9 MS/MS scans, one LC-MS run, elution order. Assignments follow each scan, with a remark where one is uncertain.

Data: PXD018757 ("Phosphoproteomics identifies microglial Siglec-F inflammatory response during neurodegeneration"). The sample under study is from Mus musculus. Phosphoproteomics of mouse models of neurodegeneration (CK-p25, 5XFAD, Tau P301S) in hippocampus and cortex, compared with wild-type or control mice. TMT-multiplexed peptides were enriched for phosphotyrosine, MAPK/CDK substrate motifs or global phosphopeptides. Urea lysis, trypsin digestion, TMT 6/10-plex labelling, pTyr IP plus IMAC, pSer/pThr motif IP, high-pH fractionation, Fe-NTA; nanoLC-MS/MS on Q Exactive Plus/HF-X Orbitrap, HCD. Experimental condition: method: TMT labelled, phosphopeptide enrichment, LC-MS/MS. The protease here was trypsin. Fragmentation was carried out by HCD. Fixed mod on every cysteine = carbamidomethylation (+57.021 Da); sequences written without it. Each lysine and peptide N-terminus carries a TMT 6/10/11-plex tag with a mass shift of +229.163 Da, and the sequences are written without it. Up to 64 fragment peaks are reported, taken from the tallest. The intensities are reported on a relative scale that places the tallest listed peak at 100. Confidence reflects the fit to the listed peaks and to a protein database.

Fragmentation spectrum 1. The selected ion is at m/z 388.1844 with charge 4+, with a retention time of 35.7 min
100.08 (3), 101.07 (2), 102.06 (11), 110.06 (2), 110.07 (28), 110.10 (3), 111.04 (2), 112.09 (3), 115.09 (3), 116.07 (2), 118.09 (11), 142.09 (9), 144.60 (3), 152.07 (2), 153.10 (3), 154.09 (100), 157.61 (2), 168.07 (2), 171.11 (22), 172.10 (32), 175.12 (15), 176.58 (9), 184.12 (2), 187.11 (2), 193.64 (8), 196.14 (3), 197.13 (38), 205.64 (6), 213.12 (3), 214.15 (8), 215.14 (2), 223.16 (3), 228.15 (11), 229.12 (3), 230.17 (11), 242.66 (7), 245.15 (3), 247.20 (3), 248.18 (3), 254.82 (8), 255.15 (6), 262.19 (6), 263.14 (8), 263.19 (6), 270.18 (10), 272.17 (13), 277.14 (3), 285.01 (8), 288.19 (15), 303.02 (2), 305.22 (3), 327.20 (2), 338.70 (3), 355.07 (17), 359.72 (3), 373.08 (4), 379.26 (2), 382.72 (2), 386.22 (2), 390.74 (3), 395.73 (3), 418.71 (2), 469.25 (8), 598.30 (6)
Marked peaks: 175.12 (y1 +R) | 272.17 (y2 +P) | 386.22 (y3 +N) | 193.64 (b1++ +R) | 277.14 (b2++ +S[Phospho]) | 255.15 (y2-NH3) | 469.25 (y4-CH4SO) | 598.30 (y5-CH4SO) | 228.15 (b2-H3PO4++) | 327.20 (b4-H3PO4++) | 395.73 (b5-H3PO4++) | 102.06 (imm. E) | 110.07 (imm. H) | 112.09 (imm. R-NH3) | 230.17 (intact tag)
Ranked matches:
1. RS[Phospho]PTHEM[Oxidation]NPR	95%
Error: +0.9 ppm
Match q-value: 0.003
From protein: Opalin (Opalin, Q7M750)

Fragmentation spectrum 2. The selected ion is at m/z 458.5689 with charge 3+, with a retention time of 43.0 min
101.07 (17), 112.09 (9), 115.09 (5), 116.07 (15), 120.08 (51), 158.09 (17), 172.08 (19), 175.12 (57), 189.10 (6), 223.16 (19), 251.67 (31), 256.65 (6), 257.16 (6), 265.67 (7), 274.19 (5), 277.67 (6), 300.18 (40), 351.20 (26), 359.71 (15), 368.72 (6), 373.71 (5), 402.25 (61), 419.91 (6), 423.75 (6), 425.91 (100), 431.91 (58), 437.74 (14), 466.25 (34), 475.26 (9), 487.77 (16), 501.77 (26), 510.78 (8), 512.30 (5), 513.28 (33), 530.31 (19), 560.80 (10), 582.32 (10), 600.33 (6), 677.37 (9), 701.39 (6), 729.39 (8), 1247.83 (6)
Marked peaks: 175.12 (y1 +R) | 274.19 (y2 +V) | 402.25 (y4 +GA) | 530.31 (y5 +Q) | 677.37 (y6 +F) | 265.67 (b3++ +RSG) | 158.09 (y1-NH3) | 257.16 (y2-NH3) | 513.28 (y5-NH3) | 300.18 (b4-H3PO4++) | 373.71 (b5-H3PO4++) | 437.74 (b6-H3PO4++) | 466.25 (b7-H3PO4++) | 501.77 (b8-H3PO4++) | 425.91 (precursor-H3PO4+++) | 101.07 (imm. Q) | 112.09 (imm. R-NH3) | 120.08 (imm. F)
Ranked matches:
1. RSGS[Phospho]FQGAVR	95%
Error: +2.4 ppm
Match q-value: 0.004
From protein: Calcium-transporting ATPase (Atp2b3, A2ALL9)

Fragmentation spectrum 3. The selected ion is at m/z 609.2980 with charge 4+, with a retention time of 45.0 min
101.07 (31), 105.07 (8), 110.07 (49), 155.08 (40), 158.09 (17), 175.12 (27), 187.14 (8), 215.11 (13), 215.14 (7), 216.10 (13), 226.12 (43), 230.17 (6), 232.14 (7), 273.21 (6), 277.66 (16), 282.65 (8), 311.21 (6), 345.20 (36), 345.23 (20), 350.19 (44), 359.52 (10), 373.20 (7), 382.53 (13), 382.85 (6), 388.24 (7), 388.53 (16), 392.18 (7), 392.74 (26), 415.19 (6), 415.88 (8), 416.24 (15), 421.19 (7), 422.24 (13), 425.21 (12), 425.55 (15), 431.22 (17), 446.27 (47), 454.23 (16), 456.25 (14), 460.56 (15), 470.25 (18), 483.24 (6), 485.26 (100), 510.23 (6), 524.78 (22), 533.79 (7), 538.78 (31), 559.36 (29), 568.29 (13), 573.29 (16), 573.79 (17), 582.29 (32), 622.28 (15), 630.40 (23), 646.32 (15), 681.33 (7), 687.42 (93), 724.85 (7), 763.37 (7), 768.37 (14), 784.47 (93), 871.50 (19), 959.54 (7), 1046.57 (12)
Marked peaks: 175.12 (y1 +R) | 232.14 (y2 +G) | 345.23 (y3 +L) | 446.27 (y4 +T) | 559.36 (y5 +L) | 630.40 (y6 +A) | 687.42 (y7 +G) | 784.47 (y8 +P) | 392.74 (y8++) | 871.50 (y9 +S) | 345.20 (b1 +D) | 416.24 (b2 +A) | 392.18 (b9+++) | 421.19 (b10+++ +S) | 158.09 (y1-NH3) | 215.11 (y2-NH3) | 485.26 (b3-H3PO4) | 470.25 (b8-H3PO4++) | 510.23 (b8-H2O++) | 538.78 (b9-H3PO4++) | 582.29 (b10-H3PO4++) | 622.28 (b10-H2O++) | 646.32 (b11-H3PO4++) | 388.24 (a2) | 155.08 (int(PG)) | 187.14 (int(LT-CO)) | 215.14 (int(LT)) | 216.10 (int(SQ)) | 226.12 (int(PGA)) | 101.07 (imm. Q) | 110.07 (imm. H) | 230.17 (intact tag)
Ranked matches:
1. DAS[Phospho]PGRGSHSQSSSPGALTLGR	98%
Error: +1.2 ppm
From protein: Synapsin-1 (Syn1, O88935)

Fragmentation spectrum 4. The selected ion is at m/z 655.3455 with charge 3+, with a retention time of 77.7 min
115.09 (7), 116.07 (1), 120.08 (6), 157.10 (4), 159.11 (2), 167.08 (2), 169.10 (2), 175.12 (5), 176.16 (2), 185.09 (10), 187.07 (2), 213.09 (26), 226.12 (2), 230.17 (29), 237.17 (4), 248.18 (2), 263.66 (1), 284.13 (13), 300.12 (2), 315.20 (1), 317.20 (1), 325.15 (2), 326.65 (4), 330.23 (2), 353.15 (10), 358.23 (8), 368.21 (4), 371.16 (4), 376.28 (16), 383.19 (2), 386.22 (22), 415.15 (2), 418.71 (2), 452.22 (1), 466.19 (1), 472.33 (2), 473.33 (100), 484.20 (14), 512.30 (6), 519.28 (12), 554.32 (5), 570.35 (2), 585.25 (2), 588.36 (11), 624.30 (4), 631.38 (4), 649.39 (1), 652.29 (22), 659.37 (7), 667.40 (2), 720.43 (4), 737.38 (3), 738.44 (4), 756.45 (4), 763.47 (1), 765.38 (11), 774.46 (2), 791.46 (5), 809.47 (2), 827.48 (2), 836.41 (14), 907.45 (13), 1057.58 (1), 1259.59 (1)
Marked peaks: 376.28 (y1 +K) | 473.33 (y2 +P) | 237.17 (y2++) | 588.36 (y3 +D) | 774.46 (y5 +SV) | 1057.58 (y8 +PDA) | 317.20 (b1 +S) | 484.20 (b2 +S[Phospho]) | 652.29 (b4 +PA) | 765.38 (b5 +L) | 836.41 (b6 +A) | 907.45 (b7 +A) | 570.35 (y3-H2O) | 756.45 (y5-H2O) | 827.48 (y6-H2O) | 386.22 (b2-H3PO4) | 466.19 (b2-H2O) | 554.32 (b4-H3PO4) | 667.40 (b5-H3PO4) | 738.44 (b6-H3PO4) | 809.47 (b7-H3PO4) | 1259.59 (b11-H2O) | 624.30 (a4) | 737.38 (a5) | 169.10 (int(PA)) | 185.09 (int(PD-CO)) | 187.07 (int(DA)) | 213.09 (int(PD)) | 284.13 (int(APD)) | 371.16 (int(PDAS)) | 585.25 (int(PDASVD)) | 230.17 (intact tag)
Ranked matches:
1. SS[Phospho]PALAAPDASVDPK	98%
Error: +3.9 ppm
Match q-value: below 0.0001
From protein: AT-rich interactive domain-containing protein 1B (Arid1b, E9Q4N7)

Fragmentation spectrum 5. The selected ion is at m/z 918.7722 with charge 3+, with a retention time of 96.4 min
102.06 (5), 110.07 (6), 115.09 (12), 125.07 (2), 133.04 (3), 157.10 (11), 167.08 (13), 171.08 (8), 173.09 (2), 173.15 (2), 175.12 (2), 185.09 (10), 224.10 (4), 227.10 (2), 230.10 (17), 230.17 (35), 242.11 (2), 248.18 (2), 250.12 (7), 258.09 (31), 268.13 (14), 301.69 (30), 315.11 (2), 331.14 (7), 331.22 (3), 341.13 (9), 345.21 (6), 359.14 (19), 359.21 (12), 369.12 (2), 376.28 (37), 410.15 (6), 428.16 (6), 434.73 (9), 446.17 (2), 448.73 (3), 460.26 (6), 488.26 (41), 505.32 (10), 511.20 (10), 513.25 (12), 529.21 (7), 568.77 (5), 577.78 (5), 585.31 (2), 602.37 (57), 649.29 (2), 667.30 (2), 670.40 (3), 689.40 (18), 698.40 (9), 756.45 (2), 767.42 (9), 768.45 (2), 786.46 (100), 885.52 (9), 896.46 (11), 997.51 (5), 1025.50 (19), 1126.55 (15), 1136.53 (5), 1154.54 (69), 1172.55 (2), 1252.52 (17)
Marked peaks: 376.28 (y1 +K) | 505.32 (y2 +E) | 602.37 (y3 +P) | 301.69 (y3++) | 689.40 (y4 +S) | 345.21 (y4++) | 786.46 (y5 +P) | 885.52 (y6 +V) | 359.21 (b1 +E) | 488.26 (b2 +E) | 585.31 (b3 +P) | 698.40 (b4 +L) | 1252.52 (b8) | 768.45 (y5-H2O) | 767.42 (b5-H3PO4) | 896.46 (b6-H3PO4) | 1025.50 (b7-H3PO4) | 1154.54 (b8-H3PO4) | 331.22 (a1) | 460.26 (a2) | 670.40 (a4) | 157.10 (int(PS-CO)) | 167.08 (int(PS-H2O)) | 173.09 (int(TA)) | 185.09 (int(PS)) | 227.10 (int(EP)) | 230.10 (int(PC-CO)) | 258.09 (int(PC)) | 341.13 (int(PCT-H2O)) | 359.14 (int(PCT)) | 446.17 (int(PCTS)) | 102.06 (imm. E) | 133.04 (imm. C(cam)) | 230.17 (intact tag)
Ranked matches:
1. EEPLS[Phospho]EEEPCTSTAVPSPEK	99%
Error: +6.8 ppm
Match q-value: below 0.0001
From protein: Nucleolar protein 58 (Nop58, Q6DFW4)

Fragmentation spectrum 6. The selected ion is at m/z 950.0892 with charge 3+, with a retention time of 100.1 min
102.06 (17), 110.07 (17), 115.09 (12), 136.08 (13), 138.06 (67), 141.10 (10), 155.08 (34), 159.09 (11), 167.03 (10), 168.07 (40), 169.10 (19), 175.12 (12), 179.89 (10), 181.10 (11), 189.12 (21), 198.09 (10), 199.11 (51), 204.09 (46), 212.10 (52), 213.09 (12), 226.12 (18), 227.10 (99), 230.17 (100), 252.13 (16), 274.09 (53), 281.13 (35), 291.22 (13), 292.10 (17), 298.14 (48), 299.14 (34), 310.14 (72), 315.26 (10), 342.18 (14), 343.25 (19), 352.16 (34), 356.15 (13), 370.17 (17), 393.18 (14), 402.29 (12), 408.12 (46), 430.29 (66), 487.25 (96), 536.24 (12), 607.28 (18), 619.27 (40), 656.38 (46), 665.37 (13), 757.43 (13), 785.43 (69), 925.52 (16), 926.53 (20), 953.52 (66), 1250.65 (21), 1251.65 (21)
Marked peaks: 189.12 (y2 +AV) | 487.25 (y6) | 343.25 (b1 +L) | 430.29 (b2 +S) | 656.38 (b4 +PE) | 785.43 (b5 +E) | 953.52 (b7 +PA) | 1250.65 (b10 +PEA) | 315.26 (a1) | 402.29 (a2) | 757.43 (a5) | 925.52 (a7) | 212.10 (int(PGG)) | 226.12 (int(APG)) | 298.14 (int(EPA)) | 299.14 (int(PGGS)) | 356.15 (int(PEE)) | 370.17 (int(PGGSA)) | 408.12 (int(PET[Phospho])) | 102.06 (imm. E) | 230.17 (intact tag) | 1251.65 (b10 isotope)
Ranked matches:
1. LSPEEPAPEAPET[Phospho]PET[Phospho]PEAPGGSAV	90%
Error: +4.0 ppm
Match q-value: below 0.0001
From protein: TSC22 domain family protein 3 (Tsc22d3, Q9Z2S7)

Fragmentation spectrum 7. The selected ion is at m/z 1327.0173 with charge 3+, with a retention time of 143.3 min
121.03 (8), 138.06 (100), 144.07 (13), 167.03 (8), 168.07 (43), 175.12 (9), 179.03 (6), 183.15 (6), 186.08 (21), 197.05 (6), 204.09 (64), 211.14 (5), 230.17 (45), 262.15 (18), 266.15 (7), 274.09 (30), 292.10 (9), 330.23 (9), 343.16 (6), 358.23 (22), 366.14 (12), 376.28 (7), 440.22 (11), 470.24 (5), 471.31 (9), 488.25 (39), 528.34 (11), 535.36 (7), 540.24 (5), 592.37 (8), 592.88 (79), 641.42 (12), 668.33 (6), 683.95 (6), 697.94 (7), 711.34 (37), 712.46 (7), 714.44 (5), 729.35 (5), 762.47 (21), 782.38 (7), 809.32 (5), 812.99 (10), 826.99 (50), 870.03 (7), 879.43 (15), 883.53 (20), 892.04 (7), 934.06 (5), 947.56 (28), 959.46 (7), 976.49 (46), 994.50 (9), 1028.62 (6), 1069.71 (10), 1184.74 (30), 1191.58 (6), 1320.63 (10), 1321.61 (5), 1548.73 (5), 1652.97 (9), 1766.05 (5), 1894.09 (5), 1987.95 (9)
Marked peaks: 175.12 (y1 +R) | 262.15 (y2 +S) | 488.25 (y4 +PE) | 809.32 (y7 +PGS[Phospho]) | 358.23 (b1 +Q) | 471.31 (b2 +L) | 528.34 (b3 +G) | 641.42 (b4 +L) | 712.46 (b5 +A) | 1069.71 (b6 +K) | 535.36 (b6++) | 1184.74 (b7 +D) | 592.88 (b7++) | 697.94 (b9++ +PL) | 762.47 (b10++ +E) | 1652.97 (b11 +E) | 826.99 (b11++) | 1766.05 (b12 +I) | 883.53 (b12++) | 947.56 (b13++ +Q) | 470.24 (y4-H2O) | 711.34 (y7-H3PO4) | 782.38 (y8-H3PO4) | 879.43 (y9-H3PO4) | 976.49 (y10-H3PO4) | 1191.58 (y12-H3PO4) | 1320.63 (y13-H3PO4) | 1548.73 (y15-H3PO4) | 1987.95 (y19-H3PO4) | 330.23 (a1) | 183.15 (int(PL-CO)) | 211.14 (int(PL)) | 266.15 (int(PPA)) | 343.16 (int(LND)) | 440.22 (int(PLND)) | 668.33 (int(PLNDLD)) | 230.17 (intact tag)
Ranked matches:
1. QLGLAKDPLEEIQPLNDLDESQPPAPGS[Phospho]PESR	99%
Error: +6.8 ppm
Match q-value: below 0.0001
From protein: Microtubule-associated serine/threonine-protein kinase 3 (Mast3, Q3U214)

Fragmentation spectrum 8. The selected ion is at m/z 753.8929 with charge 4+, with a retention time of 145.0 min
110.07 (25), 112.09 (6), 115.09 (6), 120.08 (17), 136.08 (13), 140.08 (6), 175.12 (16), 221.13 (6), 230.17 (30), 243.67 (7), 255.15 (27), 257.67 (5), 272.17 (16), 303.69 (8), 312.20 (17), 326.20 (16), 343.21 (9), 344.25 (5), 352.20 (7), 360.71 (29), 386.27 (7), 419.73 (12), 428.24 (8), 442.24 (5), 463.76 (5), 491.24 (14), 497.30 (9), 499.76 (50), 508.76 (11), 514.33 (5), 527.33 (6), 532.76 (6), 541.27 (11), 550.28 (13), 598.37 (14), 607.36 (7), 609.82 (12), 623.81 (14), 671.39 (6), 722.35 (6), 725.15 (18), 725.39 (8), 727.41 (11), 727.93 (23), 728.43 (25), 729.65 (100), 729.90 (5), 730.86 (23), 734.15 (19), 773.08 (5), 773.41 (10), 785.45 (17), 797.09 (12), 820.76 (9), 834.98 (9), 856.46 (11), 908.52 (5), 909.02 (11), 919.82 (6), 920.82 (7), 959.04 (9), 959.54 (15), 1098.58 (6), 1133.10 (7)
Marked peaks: 175.12 (y1 +R) | 272.17 (y2 +P) | 343.21 (y3 +A) | 527.33 (y5 +AL) | 598.37 (y6 +A) | 727.41 (y7 +E) | 856.46 (y8 +E) | 607.36 (y9++ +K) | 671.39 (y10++ +Q) | 727.93 (y11++ +L) | 785.45 (y12++ +D) | 834.98 (y13++ +V) | 908.52 (y14++ +F) | 959.04 (y15++ +T) | 386.27 (b1 +R) | 514.33 (b2 +Q) | 257.67 (b2++) | 326.20 (b3++ +H) | 255.15 (y2-NH3) | 497.30 (b2-NH3) | 360.71 (b4-H3PO4++) | 442.24 (b5-H3PO4++) | 499.76 (b6-H3PO4++) | 550.28 (b7-H3PO4++) | 623.81 (b8-H3PO4++) | 730.86 (b10-H3PO4++) | 110.07 (imm. H) | 112.09 (imm. R-NH3) | 120.08 (imm. F) | 136.08 (imm. Y) | 230.17 (intact tag) | 728.43 (y11++ isotope) | 909.02 (y14++ isotope) | 959.54 (y15++ isotope)
Ranked matches:
1. RQHS[Phospho]YDTFVDLQKEEAALAPR	99%
Error: +5.1 ppm
From protein: Glutamate receptor ionotropic, NMDA 2B (Grin2b, Q01097)

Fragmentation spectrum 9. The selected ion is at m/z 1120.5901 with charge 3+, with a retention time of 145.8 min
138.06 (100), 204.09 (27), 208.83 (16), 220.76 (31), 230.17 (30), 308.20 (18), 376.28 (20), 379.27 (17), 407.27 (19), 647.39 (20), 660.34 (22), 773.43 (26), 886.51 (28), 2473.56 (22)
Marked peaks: 376.28 (y1 +K) | 647.39 (y4 +PSS) | 660.34 (b4) | 773.43 (b5 +L) | 886.51 (b6 +L) | 308.20 (int(PPL)) | 407.27 (int(PPLV)) | 230.17 (intact tag)
Ranked matches:
1. ETEALLQSIGISPEPPLVPTPM[Oxidation]S[Phospho]PSSK	30%
2. ETEALLQSIGIS[Phospho]PEPPLVPTPM[Oxidation]SPSSK	10%
3. ETEALLQSIGISPEPPLVPT[Phospho]PM[Oxidation]SPSSK	10%
4. ETEALLQS[Phospho]IGISPEPPLVPTPM[Oxidation]SPSSK	5%